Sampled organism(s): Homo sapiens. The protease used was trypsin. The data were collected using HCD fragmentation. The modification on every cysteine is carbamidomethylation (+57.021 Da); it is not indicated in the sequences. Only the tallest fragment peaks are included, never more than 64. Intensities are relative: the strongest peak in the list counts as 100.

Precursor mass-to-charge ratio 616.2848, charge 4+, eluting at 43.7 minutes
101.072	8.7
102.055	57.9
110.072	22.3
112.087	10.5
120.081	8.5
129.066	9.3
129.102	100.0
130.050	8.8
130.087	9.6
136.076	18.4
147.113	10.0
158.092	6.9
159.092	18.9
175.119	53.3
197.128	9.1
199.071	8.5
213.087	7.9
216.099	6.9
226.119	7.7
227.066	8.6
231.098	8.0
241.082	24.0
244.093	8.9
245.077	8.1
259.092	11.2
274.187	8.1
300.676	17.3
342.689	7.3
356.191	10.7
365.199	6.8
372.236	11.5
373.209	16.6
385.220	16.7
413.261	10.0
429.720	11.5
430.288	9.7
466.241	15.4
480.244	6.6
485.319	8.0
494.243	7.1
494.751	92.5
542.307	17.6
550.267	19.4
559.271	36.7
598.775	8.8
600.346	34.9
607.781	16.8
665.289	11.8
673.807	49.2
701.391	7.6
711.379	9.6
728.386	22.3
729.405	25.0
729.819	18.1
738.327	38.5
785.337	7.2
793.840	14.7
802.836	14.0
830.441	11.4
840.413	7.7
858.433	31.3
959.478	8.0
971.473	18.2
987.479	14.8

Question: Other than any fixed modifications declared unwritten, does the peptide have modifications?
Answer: The answer is no.

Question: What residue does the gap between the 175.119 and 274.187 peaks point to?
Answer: gap=99.068; residue=valine (V); residue mass=99.068

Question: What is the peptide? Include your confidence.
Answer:
- SKRLDEEEEDNEGGEWERVR	0.99

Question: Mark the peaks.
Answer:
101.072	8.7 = unknown
102.055	57.9 = imm. E
110.072	22.3 = unknown
112.087	10.5 = imm. R-NH3
120.081	8.5 = unknown
129.066	9.3 = unknown
129.102	100.0 = unknown
130.050	8.8 = unknown
130.087	9.6 = unknown
136.076	18.4 = unknown
147.113	10.0 = unknown
158.092	6.9 = y1-NH3
159.092	18.9 = imm. W
175.119	53.3 = y1
197.128	9.1 = unknown
199.071	8.5 = unknown
213.087	7.9 = unknown
216.099	6.9 = int(NE-CO)
226.119	7.7 = unknown
227.066	8.6 = int(DE-H2O)
231.098	8.0 = int(EE-CO)
241.082	24.0 = int(EE-H2O)
244.093	8.9 = int(NE)
245.077	8.1 = int(DE)
259.092	11.2 = int(EE)
274.187	8.1 = y2
300.676	17.3 = b5++
342.689	7.3 = unknown
356.191	10.7 = b6-H2O++
365.199	6.8 = b6++
372.236	11.5 = b3
373.209	16.6 = y5++
385.220	16.7 = int(RLD)
413.261	10.0 = y3-NH3
429.720	11.5 = b7++
430.288	9.7 = y3
466.241	15.4 = y7++
480.244	6.6 = unknown
485.319	8.0 = b4
494.243	7.1 = b8++
494.751	92.5 = y8++
542.307	17.6 = y4-NH3
550.267	19.4 = y9-H2O++
559.271	36.7 = y9++
598.775	8.8 = unknown
600.346	34.9 = b5
607.781	16.8 = y10-NH3++
665.289	11.8 = y11-NH3++
673.807	49.2 = y11++
701.391	7.6 = unknown
711.379	9.6 = b6-H2O
728.386	22.3 = y5-NH3
729.405	25.0 = unknown
729.819	18.1 = y12-NH3++
738.327	38.5 = y12++
785.337	7.2 = unknown
793.840	14.7 = y13-H2O++
802.836	14.0 = unknown
830.441	11.4 = a7
840.413	7.7 = b7-H2O
858.433	31.3 = b7
959.478	8.0 = a8
971.473	18.2 = y8-NH3
987.479	14.8 = b8

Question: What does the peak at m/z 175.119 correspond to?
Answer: The identity of the m/z 175.119 peak is y1: the last residue (R), charge 1+.

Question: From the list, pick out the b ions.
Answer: b3, b4, b5, b6, b7 and b8.